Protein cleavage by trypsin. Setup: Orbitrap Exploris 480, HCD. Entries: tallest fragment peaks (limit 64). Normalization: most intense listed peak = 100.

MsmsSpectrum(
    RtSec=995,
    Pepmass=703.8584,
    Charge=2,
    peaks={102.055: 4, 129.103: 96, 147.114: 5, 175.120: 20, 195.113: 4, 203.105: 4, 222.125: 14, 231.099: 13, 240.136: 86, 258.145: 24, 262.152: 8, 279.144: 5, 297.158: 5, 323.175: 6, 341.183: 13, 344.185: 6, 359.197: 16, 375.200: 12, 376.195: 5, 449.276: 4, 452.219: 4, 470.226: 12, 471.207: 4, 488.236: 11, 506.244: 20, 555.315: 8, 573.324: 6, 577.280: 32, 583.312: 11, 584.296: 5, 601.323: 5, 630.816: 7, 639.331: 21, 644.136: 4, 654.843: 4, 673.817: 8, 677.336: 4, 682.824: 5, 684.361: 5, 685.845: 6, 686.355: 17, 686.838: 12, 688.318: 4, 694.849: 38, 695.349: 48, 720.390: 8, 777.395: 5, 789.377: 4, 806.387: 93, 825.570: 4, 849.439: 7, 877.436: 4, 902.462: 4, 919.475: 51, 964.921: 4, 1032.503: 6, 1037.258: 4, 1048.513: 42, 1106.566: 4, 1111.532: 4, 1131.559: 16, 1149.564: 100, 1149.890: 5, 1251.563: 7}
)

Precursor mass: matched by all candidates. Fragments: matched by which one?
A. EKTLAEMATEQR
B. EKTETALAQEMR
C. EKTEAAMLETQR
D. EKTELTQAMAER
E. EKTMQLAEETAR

Final answer: D, EKTELTQAMAER. Count of matched b and y ions: 7 for A, 8 for B, 9 for C, 14 for D and 6 for E.

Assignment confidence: 99%
Peak annotations: 175.12: y1, 375.20: y3, 506.24: y4, 577.28: y5, 806.39: y7, 919.48: y8, 1048.51: y9, 1149.56: y10, 639.33: y11^2, 258.15: b2, 359.20: b3, 488.24: b4, 601.32: b5, 1032.50: b9, 688.32: y6-17, 902.46: y8-17, 1131.56: y10-18, 630.82: y11-17^2, 240.14: b2-18, 341.18: b3-18, 470.23: b4-18, 471.21: b4-17, 583.31: b5-18, 584.30: b5-17, 684.36: b6-18, 102.06: a1, 573.32: a5, 694.85: precursor-18^2, 695.35: precursor-17^2, 203.11: internal TE-28, 231.10: internal TE, 344.19: internal TEL